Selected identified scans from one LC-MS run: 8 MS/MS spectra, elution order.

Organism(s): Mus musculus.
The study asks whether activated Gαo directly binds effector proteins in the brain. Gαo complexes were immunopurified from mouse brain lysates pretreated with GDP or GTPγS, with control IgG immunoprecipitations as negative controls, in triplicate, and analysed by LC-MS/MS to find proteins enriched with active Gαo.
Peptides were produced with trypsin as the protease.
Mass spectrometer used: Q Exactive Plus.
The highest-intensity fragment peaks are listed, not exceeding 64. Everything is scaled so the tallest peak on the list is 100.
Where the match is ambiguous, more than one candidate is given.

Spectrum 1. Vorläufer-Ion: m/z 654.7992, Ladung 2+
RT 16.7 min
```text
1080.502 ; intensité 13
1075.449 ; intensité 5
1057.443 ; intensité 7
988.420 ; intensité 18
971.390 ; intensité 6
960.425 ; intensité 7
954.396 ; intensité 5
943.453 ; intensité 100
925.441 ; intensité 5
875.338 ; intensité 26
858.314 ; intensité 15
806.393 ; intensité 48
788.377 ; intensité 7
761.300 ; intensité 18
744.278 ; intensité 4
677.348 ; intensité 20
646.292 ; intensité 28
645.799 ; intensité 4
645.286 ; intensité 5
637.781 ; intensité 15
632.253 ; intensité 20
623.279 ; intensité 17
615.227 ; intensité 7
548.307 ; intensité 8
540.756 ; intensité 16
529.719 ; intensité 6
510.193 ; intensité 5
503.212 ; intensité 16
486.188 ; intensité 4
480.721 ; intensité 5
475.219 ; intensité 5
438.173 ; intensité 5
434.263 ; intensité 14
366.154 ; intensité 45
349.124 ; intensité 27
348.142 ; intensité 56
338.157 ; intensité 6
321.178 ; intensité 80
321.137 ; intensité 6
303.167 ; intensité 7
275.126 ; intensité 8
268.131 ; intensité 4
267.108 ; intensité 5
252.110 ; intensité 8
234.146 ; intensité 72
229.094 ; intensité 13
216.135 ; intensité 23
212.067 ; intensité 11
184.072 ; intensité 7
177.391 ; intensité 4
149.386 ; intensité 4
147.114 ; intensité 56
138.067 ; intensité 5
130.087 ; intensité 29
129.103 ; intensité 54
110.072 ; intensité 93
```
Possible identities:
  NNHHEENISSK (0.99)
PTMs: none | Elemental formula: C52H81N19O21
Assigned peaks:
```text
1080.502 ; intensité 13 (y9)
1075.449 ; intensité 5 (b9)
1057.443 ; intensité 7 (b9-18)
988.420 ; intensité 18 (b8)
971.390 ; intensité 6 (b8-17)
960.425 ; intensité 7 (a8)
954.396 ; intensité 5 (?)
943.453 ; intensité 100 (y8)
925.441 ; intensité 5 (y8-18)
875.338 ; intensité 26 (b7)
858.314 ; intensité 15 (b7-17)
806.393 ; intensité 48 (y7)
788.377 ; intensité 7 (y7-18)
761.300 ; intensité 18 (b6)
744.278 ; intensité 4 (b6-17)
677.348 ; intensité 20 (y6)
646.292 ; intensité 28 (precursor-17^2+)
645.799 ; intensité 4 (precursor-18^2+)
645.286 ; intensité 5 (?)
637.781 ; intensité 15 (?)
632.253 ; intensité 20 (b5)
623.279 ; intensité 17 (?)
615.227 ; intensité 7 (b5-17)
548.307 ; intensité 8 (y5)
540.756 ; intensité 16 (y9^2+)
529.719 ; intensité 6 (b9-17^2+)
510.193 ; intensité 5 (internal-HEEN)
503.212 ; intensité 16 (b4)
486.188 ; intensité 4 (b4-17)
480.721 ; intensité 5 (?)
475.219 ; intensité 5 (a4)
438.173 ; intensité 5 (b7^2+)
434.263 ; intensité 14 (y4)
366.154 ; intensité 45 (b3)
349.124 ; intensité 27 (b3-17)
348.142 ; intensité 56 (b3-18)
338.157 ; intensité 6 (a3)
321.178 ; intensité 80 (y3)
321.137 ; intensité 6 (?)
303.167 ; intensité 7 (y3-18)
275.126 ; intensité 8 (internal-HH)
268.131 ; intensité 4 (?)
267.108 ; intensité 5 (internal-HE)
252.110 ; intensité 8 (internal-NH)
234.146 ; intensité 72 (y2)
229.094 ; intensité 13 (b2)
216.135 ; intensité 23 (y2-18)
212.067 ; intensité 11 (b2-17)
184.072 ; intensité 7 (?)
177.391 ; intensité 4 (?)
149.386 ; intensité 4 (?)
147.114 ; intensité 56 (y1)
138.067 ; intensité 5 (?)
130.087 ; intensité 29 (y1-17)
129.103 ; intensité 54 (y1-18)
110.072 ; intensité 93 (Imm-H)
```

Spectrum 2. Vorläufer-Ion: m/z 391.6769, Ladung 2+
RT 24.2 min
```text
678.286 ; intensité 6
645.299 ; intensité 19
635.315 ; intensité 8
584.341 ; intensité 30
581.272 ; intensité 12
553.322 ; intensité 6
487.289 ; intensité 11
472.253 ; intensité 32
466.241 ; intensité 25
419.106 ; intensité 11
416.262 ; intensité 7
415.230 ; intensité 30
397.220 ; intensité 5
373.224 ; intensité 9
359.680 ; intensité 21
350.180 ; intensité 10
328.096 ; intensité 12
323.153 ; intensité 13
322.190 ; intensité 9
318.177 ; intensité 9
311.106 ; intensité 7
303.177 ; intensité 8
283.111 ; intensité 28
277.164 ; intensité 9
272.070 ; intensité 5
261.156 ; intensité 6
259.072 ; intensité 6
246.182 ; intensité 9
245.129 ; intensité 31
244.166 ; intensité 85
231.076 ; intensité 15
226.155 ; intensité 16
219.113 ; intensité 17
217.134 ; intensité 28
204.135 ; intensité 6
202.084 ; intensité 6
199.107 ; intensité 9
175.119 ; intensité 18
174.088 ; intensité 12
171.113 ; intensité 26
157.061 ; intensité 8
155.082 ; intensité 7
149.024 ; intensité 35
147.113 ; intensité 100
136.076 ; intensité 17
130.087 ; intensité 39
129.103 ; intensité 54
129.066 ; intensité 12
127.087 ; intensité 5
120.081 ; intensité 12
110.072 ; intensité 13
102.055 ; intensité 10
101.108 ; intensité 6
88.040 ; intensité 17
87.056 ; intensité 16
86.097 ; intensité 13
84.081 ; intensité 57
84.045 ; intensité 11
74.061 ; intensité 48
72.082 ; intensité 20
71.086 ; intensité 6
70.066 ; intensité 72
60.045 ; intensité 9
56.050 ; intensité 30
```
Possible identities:
  NSDGSFR (0.90)
PTMs: none | Elemental formula: C31H47N11O13
Assigned peaks:
```text
678.286 ; intensité 6 (?)
645.299 ; intensité 19 (?)
635.315 ; intensité 8 (?)
584.341 ; intensité 30 (?)
581.272 ; intensité 12 (y5)
553.322 ; intensité 6 (?)
487.289 ; intensité 11 (?)
472.253 ; intensité 32 (?)
466.241 ; intensité 25 (y4)
419.106 ; intensité 11 (?)
416.262 ; intensité 7 (?)
415.230 ; intensité 30 (?)
397.220 ; intensité 5 (?)
373.224 ; intensité 9 (?)
359.680 ; intensité 21 (?)
350.180 ; intensité 10 (?)
328.096 ; intensité 12 (?)
323.153 ; intensité 13 (?)
322.190 ; intensité 9 (y2)
318.177 ; intensité 9 (?)
311.106 ; intensité 7 (?)
303.177 ; intensité 8 (?)
283.111 ; intensité 28 (?)
277.164 ; intensité 9 (?)
272.070 ; intensité 5 (?)
261.156 ; intensité 6 (?)
259.072 ; intensité 6 (?)
246.182 ; intensité 9 (?)
245.129 ; intensité 31 (?)
244.166 ; intensité 85 (?)
231.076 ; intensité 15 (?)
226.155 ; intensité 16 (?)
219.113 ; intensité 17 (?)
217.134 ; intensité 28 (?)
204.135 ; intensité 6 (?)
202.084 ; intensité 6 (b2)
199.107 ; intensité 9 (?)
175.119 ; intensité 18 (y1)
174.088 ; intensité 12 (a2)
171.113 ; intensité 26 (?)
157.061 ; intensité 8 (?)
155.082 ; intensité 7 (?)
149.024 ; intensité 35 (?)
147.113 ; intensité 100 (?)
136.076 ; intensité 17 (?)
130.087 ; intensité 39 (?)
129.103 ; intensité 54 (?)
129.066 ; intensité 12 (?)
127.087 ; intensité 5 (?)
120.081 ; intensité 12 (Imm-F)
110.072 ; intensité 13 (?)
102.055 ; intensité 10 (?)
101.108 ; intensité 6 (?)
88.040 ; intensité 17 (Imm-D)
87.056 ; intensité 16 (a1)
86.097 ; intensité 13 (?)
84.081 ; intensité 57 (?)
84.045 ; intensité 11 (?)
74.061 ; intensité 48 (?)
72.082 ; intensité 20 (?)
71.086 ; intensité 6 (?)
70.066 ; intensité 72 (?)
60.045 ; intensité 9 (Imm-S)
56.050 ; intensité 30 (?)
```

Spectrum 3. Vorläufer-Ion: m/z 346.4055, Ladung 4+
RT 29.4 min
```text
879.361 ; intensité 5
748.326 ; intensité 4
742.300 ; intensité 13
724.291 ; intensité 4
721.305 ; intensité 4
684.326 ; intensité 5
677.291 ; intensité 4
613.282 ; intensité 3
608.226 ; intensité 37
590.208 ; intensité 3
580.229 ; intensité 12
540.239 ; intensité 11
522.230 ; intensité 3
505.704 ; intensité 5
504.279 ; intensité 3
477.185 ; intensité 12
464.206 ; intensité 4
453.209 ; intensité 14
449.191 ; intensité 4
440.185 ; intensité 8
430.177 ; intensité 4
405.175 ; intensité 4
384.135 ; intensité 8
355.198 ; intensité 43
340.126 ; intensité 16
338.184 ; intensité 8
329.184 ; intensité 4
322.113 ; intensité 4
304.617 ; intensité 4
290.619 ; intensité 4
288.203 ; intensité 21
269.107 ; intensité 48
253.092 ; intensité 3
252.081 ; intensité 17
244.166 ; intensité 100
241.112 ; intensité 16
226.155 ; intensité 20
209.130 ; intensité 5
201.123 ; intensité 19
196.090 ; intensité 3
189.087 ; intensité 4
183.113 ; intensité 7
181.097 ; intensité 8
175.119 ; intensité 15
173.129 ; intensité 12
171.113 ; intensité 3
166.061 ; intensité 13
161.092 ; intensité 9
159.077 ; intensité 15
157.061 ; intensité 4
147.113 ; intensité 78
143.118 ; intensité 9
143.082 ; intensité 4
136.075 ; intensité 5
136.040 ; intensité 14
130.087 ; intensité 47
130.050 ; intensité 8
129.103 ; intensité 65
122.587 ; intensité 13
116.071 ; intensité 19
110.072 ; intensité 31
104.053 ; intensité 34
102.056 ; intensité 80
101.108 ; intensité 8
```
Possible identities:
  MHDSHLSSDEPK (0.99)
PTMs: none | Elemental formula: C56H87N17O22S
Assigned peaks:
```text
879.361 ; intensité 5 (?)
748.326 ; intensité 4 (?)
742.300 ; intensité 13 (?)
724.291 ; intensité 4 (?)
721.305 ; intensité 4 (b6)
684.326 ; intensité 5 (?)
677.291 ; intensité 4 (?)
613.282 ; intensité 3 (?)
608.226 ; intensité 37 (b5)
590.208 ; intensité 3 (?)
580.229 ; intensité 12 (a5)
540.239 ; intensité 11 (?)
522.230 ; intensité 3 (?)
505.704 ; intensité 5 (b9^2+)
504.279 ; intensité 3 (?)
477.185 ; intensité 12 (internal-HDSH)
464.206 ; intensité 4 (?)
453.209 ; intensité 14 (internal-DSHL)
449.191 ; intensité 4 (?)
440.185 ; intensité 8 (?)
430.177 ; intensité 4 (?)
405.175 ; intensité 4 (?)
384.135 ; intensité 8 (b3)
355.198 ; intensité 43 (y3-18)
340.126 ; intensité 16 (internal-HDS)
338.184 ; intensité 8 (internal-SHL)
329.184 ; intensité 4 (?)
322.113 ; intensité 4 (internal-HDS-18)
304.617 ; intensité 4 (b5^2+)
290.619 ; intensité 4 (?)
288.203 ; intensité 21 (?)
269.107 ; intensité 48 (b2)
253.092 ; intensité 3 (internal-HD)
252.081 ; intensité 17 (?)
244.166 ; intensité 100 (y2)
241.112 ; intensité 16 (?)
226.155 ; intensité 20 (y2-18)
209.130 ; intensité 5 (?)
201.123 ; intensité 19 (internal-LS)
196.090 ; intensité 3 (?)
189.087 ; intensité 4 (?)
183.113 ; intensité 7 (internal-LS-18)
181.097 ; intensité 8 (?)
175.119 ; intensité 15 (?)
173.129 ; intensité 12 (internal-LS-28)
171.113 ; intensité 3 (?)
166.061 ; intensité 13 (?)
161.092 ; intensité 9 (?)
159.077 ; intensité 15 (?)
157.061 ; intensité 4 (?)
147.113 ; intensité 78 (y1)
143.118 ; intensité 9 (?)
143.082 ; intensité 4 (?)
136.075 ; intensité 5 (?)
136.040 ; intensité 14 (?)
130.087 ; intensité 47 (y1-17)
130.050 ; intensité 8 (?)
129.103 ; intensité 65 (y1-18)
122.587 ; intensité 13 (y2^2+)
116.071 ; intensité 19 (?)
110.072 ; intensité 31 (Imm-H)
104.053 ; intensité 34 (Imm-M)
102.056 ; intensité 80 (Imm-E)
101.108 ; intensité 8 (Imm-K)
```

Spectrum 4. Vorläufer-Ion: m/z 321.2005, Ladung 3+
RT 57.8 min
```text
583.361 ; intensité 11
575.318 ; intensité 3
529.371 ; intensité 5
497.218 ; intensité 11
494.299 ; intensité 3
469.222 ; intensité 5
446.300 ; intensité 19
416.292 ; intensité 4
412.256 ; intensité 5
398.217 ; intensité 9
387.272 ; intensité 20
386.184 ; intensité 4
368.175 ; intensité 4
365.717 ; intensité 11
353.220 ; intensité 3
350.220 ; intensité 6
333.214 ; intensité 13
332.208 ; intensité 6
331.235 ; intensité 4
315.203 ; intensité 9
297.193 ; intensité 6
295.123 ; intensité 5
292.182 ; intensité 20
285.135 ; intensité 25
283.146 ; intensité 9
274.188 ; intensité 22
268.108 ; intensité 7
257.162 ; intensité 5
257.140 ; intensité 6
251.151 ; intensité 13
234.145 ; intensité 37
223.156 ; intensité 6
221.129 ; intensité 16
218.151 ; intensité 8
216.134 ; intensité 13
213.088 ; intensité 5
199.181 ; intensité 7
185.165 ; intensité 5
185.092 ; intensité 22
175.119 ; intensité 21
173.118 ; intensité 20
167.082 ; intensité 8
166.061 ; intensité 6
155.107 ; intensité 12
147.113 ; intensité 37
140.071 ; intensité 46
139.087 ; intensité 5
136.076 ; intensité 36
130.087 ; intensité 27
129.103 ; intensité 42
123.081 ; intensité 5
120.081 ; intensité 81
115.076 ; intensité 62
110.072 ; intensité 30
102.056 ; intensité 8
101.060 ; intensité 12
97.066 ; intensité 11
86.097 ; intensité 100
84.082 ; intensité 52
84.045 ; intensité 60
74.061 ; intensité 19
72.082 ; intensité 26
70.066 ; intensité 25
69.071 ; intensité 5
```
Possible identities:
  SKVPYIVR (0.98)
PTMs: none | Elemental formula: C45H76N12O11
Assigned peaks:
```text
583.361 ; intensité 11 (?)
575.318 ; intensité 3 (b5)
529.371 ; intensité 5 (?)
497.218 ; intensité 11 (?)
494.299 ; intensité 3 (?)
469.222 ; intensité 5 (?)
446.300 ; intensité 19 (?)
416.292 ; intensité 4 (?)
412.256 ; intensité 5 (b4)
398.217 ; intensité 9 (?)
387.272 ; intensité 20 (y3)
386.184 ; intensité 4 (?)
368.175 ; intensité 4 (?)
365.717 ; intensité 11 (?)
353.220 ; intensité 3 (?)
350.220 ; intensité 6 (?)
333.214 ; intensité 13 (?)
332.208 ; intensité 6 (?)
331.235 ; intensité 4 (?)
315.203 ; intensité 9 (b3)
297.193 ; intensité 6 (b3-18)
295.123 ; intensité 5 (?)
292.182 ; intensité 20 (?)
285.135 ; intensité 25 (?)
283.146 ; intensité 9 (?)
274.188 ; intensité 22 (y2)
268.108 ; intensité 7 (?)
257.162 ; intensité 5 (y2-17)
257.140 ; intensité 6 (?)
251.151 ; intensité 13 (?)
234.145 ; intensité 37 (?)
223.156 ; intensité 6 (?)
221.129 ; intensité 16 (?)
218.151 ; intensité 8 (?)
216.134 ; intensité 13 (b2)
213.088 ; intensité 5 (?)
199.181 ; intensité 7 (?)
185.165 ; intensité 5 (?)
185.092 ; intensité 22 (?)
175.119 ; intensité 21 (y1)
173.118 ; intensité 20 (?)
167.082 ; intensité 8 (?)
166.061 ; intensité 6 (?)
155.107 ; intensité 12 (?)
147.113 ; intensité 37 (?)
140.071 ; intensité 46 (?)
139.087 ; intensité 5 (?)
136.076 ; intensité 36 (Imm-Y)
130.087 ; intensité 27 (?)
129.103 ; intensité 42 (?)
123.081 ; intensité 5 (?)
120.081 ; intensité 81 (?)
115.076 ; intensité 62 (?)
110.072 ; intensité 30 (?)
102.056 ; intensité 8 (?)
101.060 ; intensité 12 (?)
97.066 ; intensité 11 (?)
86.097 ; intensité 100 (Imm-L/I)
84.082 ; intensité 52 (Imm-K-17)
84.045 ; intensité 60 (?)
74.061 ; intensité 19 (?)
72.082 ; intensité 26 (Imm-V)
70.066 ; intensité 25 (Imm-P)
69.071 ; intensité 5 (?)
```

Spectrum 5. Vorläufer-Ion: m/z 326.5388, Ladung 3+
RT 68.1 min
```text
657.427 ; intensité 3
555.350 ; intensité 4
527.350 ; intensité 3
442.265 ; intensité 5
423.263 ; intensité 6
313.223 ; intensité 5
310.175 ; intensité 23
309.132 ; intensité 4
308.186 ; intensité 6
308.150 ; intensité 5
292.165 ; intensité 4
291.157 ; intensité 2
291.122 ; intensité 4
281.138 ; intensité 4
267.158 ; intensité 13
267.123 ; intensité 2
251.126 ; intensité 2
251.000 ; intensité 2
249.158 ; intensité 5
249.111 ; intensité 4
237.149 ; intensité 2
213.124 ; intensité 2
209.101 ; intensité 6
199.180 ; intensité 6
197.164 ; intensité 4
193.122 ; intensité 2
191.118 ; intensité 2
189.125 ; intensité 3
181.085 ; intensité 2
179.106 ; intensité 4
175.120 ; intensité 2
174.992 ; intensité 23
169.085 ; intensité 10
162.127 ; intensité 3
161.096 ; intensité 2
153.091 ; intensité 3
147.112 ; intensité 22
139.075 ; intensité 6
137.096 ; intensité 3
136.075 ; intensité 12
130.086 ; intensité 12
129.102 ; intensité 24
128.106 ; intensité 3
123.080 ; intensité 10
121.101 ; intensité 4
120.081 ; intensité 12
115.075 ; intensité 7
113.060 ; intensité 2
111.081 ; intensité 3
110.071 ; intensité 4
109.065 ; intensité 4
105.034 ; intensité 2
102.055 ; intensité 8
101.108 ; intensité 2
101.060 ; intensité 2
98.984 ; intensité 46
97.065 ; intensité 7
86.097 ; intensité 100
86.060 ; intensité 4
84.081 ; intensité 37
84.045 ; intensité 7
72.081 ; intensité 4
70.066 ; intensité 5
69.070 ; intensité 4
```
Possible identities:
  KIAELIYK (0.98)
PTMs: none | Elemental formula: C47H80N10O12
Assigned peaks:
```text
657.427 ; intensité 3 (?)
555.350 ; intensité 4 (b5)
527.350 ; intensité 3 (?)
442.265 ; intensité 5 (b4)
423.263 ; intensité 6 (y3)
313.223 ; intensité 5 (b3)
310.175 ; intensité 23 (y2)
309.132 ; intensité 4 (?)
308.186 ; intensité 6 (?)
308.150 ; intensité 5 (?)
292.165 ; intensité 4 (y2-18)
291.157 ; intensité 2 (?)
291.122 ; intensité 4 (?)
281.138 ; intensité 4 (?)
267.158 ; intensité 13 (?)
267.123 ; intensité 2 (?)
251.126 ; intensité 2 (?)
251.000 ; intensité 2 (?)
249.158 ; intensité 5 (?)
249.111 ; intensité 4 (?)
237.149 ; intensité 2 (?)
213.124 ; intensité 2 (b4-17^2+)
209.101 ; intensité 6 (?)
199.180 ; intensité 6 (?)
197.164 ; intensité 4 (?)
193.122 ; intensité 2 (?)
191.118 ; intensité 2 (?)
189.125 ; intensité 3 (?)
181.085 ; intensité 2 (?)
179.106 ; intensité 4 (?)
175.120 ; intensité 2 (?)
174.992 ; intensité 23 (?)
169.085 ; intensité 10 (?)
162.127 ; intensité 3 (?)
161.096 ; intensité 2 (?)
153.091 ; intensité 3 (?)
147.112 ; intensité 22 (y1)
139.075 ; intensité 6 (?)
137.096 ; intensité 3 (?)
136.075 ; intensité 12 (Imm-Y)
130.086 ; intensité 12 (y1-17)
129.102 ; intensité 24 (y1-18)
128.106 ; intensité 3 (?)
123.080 ; intensité 10 (?)
121.101 ; intensité 4 (?)
120.081 ; intensité 12 (?)
115.075 ; intensité 7 (?)
113.060 ; intensité 2 (?)
111.081 ; intensité 3 (?)
110.071 ; intensité 4 (?)
109.065 ; intensité 4 (?)
105.034 ; intensité 2 (?)
102.055 ; intensité 8 (Imm-E)
101.108 ; intensité 2 (a1)
101.060 ; intensité 2 (?)
98.984 ; intensité 46 (?)
97.065 ; intensité 7 (?)
86.097 ; intensité 100 (Imm-L/I)
86.060 ; intensité 4 (?)
84.081 ; intensité 37 (Imm-K-17)
84.045 ; intensité 7 (Imm-E-18)
72.081 ; intensité 4 (?)
70.066 ; intensité 5 (?)
69.070 ; intensité 4 (?)
```

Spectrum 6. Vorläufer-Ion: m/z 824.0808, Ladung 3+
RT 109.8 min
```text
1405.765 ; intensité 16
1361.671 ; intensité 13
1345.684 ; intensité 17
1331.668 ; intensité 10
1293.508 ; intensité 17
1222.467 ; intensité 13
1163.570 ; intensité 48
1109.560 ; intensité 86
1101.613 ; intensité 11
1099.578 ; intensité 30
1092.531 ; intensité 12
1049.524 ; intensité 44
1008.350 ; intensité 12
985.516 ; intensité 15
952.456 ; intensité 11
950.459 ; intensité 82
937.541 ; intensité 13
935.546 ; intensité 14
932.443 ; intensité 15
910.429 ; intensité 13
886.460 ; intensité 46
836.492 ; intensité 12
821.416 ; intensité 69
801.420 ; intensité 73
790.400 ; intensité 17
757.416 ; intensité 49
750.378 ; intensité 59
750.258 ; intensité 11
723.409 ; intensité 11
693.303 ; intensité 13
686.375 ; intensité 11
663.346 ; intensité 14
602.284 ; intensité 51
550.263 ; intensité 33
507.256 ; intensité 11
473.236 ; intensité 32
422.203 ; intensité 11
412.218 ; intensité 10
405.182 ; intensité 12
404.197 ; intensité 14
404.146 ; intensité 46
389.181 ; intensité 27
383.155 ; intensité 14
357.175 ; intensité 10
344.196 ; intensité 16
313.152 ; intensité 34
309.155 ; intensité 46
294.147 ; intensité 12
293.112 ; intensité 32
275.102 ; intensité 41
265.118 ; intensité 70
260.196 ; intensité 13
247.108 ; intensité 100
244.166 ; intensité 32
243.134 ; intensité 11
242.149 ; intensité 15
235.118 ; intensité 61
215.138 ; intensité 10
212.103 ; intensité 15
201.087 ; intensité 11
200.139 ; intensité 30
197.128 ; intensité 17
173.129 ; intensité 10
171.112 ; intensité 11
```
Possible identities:
  AKPVFEEPPNPTNVEASLQQM[Oxidation]K (0.99)
PTMs: oxidation on M21 | Elemental formula: C108H172N28O36S
Assigned peaks:
```text
1405.765 ; intensité 16 (?)
1361.671 ; intensité 13 (y12)
1345.684 ; intensité 17 (?)
1331.668 ; intensité 10 (?)
1293.508 ; intensité 17 (?)
1222.467 ; intensité 13 (?)
1163.570 ; intensité 48 (y10)
1109.560 ; intensité 86 (b10)
1101.613 ; intensité 11 (?)
1099.578 ; intensité 30 (y10-64)
1092.531 ; intensité 12 (b10-17)
1049.524 ; intensité 44 (y9)
1008.350 ; intensité 12 (?)
985.516 ; intensité 15 (?)
952.456 ; intensité 11 (?)
950.459 ; intensité 82 (y8)
937.541 ; intensité 13 (?)
935.546 ; intensité 14 (?)
932.443 ; intensité 15 (y8-18)
910.429 ; intensité 13 (?)
886.460 ; intensité 46 (y8-64)
836.492 ; intensité 12 (?)
821.416 ; intensité 69 (y7)
801.420 ; intensité 73 (?)
790.400 ; intensité 17 (?)
757.416 ; intensité 49 (y7-64)
750.378 ; intensité 59 (y6)
750.258 ; intensité 11 (?)
723.409 ; intensité 11 (?)
693.303 ; intensité 13 (?)
686.375 ; intensité 11 (?)
663.346 ; intensité 14 (y5)
602.284 ; intensité 51 (internal-PVFEE)
550.263 ; intensité 33 (y4)
507.256 ; intensité 11 (internal-PPNPT)
473.236 ; intensité 32 (internal-PVFE)
422.203 ; intensité 11 (y3)
412.218 ; intensité 10 (internal-PTNV)
405.182 ; intensité 12 (y3-17)
404.197 ; intensité 14 (y3-18)
404.146 ; intensité 46 (?)
389.181 ; intensité 27 (?)
383.155 ; intensité 14 (?)
357.175 ; intensité 10 (?)
344.196 ; intensité 16 (internal-PVF)
313.152 ; intensité 34 (internal-NPT)
309.155 ; intensité 46 (internal-PPN)
294.147 ; intensité 12 (y2)
293.112 ; intensité 32 (?)
275.102 ; intensité 41 (?)
265.118 ; intensité 70 (?)
260.196 ; intensité 13 (?)
247.108 ; intensité 100 (?)
244.166 ; intensité 32 (?)
243.134 ; intensité 11 (?)
242.149 ; intensité 15 (?)
235.118 ; intensité 61 (?)
215.138 ; intensité 10 (?)
212.103 ; intensité 15 (?)
201.087 ; intensité 11 (?)
200.139 ; intensité 30 (b2)
197.128 ; intensité 17 (?)
173.129 ; intensité 10 (?)
171.112 ; intensité 11 (?)
```

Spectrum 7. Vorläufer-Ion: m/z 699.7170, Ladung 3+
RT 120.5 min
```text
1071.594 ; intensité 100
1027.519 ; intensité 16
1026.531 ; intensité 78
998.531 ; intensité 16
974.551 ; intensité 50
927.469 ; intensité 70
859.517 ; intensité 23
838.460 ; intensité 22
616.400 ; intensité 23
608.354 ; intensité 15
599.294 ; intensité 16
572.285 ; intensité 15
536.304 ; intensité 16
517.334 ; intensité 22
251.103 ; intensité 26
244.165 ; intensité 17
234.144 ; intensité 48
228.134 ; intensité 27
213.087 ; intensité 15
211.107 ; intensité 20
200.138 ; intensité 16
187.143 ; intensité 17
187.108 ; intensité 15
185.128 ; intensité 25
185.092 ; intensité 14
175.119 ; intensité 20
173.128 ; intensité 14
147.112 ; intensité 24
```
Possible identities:
  LNTVAHYQVPDGSVVALVSK (0.90)
PTMs: none | Elemental formula: C94H153N25O29
Assigned peaks:
```text
1071.594 ; intensité 100 (y11)
1027.519 ; intensité 16 (?)
1026.531 ; intensité 78 (b9)
998.531 ; intensité 16 (a9)
974.551 ; intensité 50 (y10)
927.469 ; intensité 70 (b8)
859.517 ; intensité 23 (y9)
838.460 ; intensité 22 (?)
616.400 ; intensité 23 (y6)
608.354 ; intensité 15 (?)
599.294 ; intensité 16 (?)
572.285 ; intensité 15 (?)
536.304 ; intensité 16 (y11^2+)
517.334 ; intensité 22 (y5)
251.103 ; intensité 26 (?)
244.165 ; intensité 17 (?)
234.144 ; intensité 48 (y2)
228.134 ; intensité 27 (b2)
213.087 ; intensité 15 (internal-PD)
211.107 ; intensité 20 (b2-17)
200.138 ; intensité 16 (a2)
187.143 ; intensité 17 (?)
187.108 ; intensité 15 (internal-SV)
185.128 ; intensité 25 (internal-AL)
185.092 ; intensité 14 (internal-PD-28)
175.119 ; intensité 20 (?)
173.128 ; intensité 14 (?)
147.112 ; intensité 24 (y1)
```

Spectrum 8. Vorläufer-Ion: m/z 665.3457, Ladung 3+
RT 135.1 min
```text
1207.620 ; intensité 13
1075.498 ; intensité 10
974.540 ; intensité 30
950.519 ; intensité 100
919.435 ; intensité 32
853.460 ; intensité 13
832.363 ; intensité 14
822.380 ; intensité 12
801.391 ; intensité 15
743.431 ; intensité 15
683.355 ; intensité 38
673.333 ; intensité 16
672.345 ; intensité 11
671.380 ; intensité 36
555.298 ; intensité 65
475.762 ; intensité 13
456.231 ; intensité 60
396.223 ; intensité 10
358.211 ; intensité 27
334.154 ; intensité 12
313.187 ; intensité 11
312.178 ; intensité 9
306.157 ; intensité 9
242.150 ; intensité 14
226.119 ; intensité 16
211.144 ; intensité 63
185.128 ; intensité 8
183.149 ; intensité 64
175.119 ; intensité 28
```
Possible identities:
  GSVPLFWEQPGLQVGSHR (0.90)
PTMs: none | Elemental formula: C91H136N26O25
Assigned peaks:
```text
1207.620 ; intensité 13 (y11)
1075.498 ; intensité 10 (?)
974.540 ; intensité 30 (?)
950.519 ; intensité 100 (y9)
919.435 ; intensité 32 (?)
853.460 ; intensité 13 (y8)
832.363 ; intensité 14 (?)
822.380 ; intensité 12 (?)
801.391 ; intensité 15 (internal-PLFWEQ)
743.431 ; intensité 15 (?)
683.355 ; intensité 38 (y6)
673.333 ; intensité 16 (internal-PLFWE)
672.345 ; intensité 11 (?)
671.380 ; intensité 36 (?)
555.298 ; intensité 65 (y5)
475.762 ; intensité 13 (y9^2+)
456.231 ; intensité 60 (y4)
396.223 ; intensité 10 (internal-QPGL)
358.211 ; intensité 27 (internal-PLF)
334.154 ; intensité 12 (internal-FW)
313.187 ; intensité 11 (?)
312.178 ; intensité 9 (y2)
306.157 ; intensité 9 (internal-FW-28)
242.150 ; intensité 14 (internal-LQ)
226.119 ; intensité 16 (b3-18)
211.144 ; intensité 63 (internal-PL)
185.128 ; intensité 8 (?)
183.149 ; intensité 64 (internal-PL-28)
175.119 ; intensité 28 (y1)
```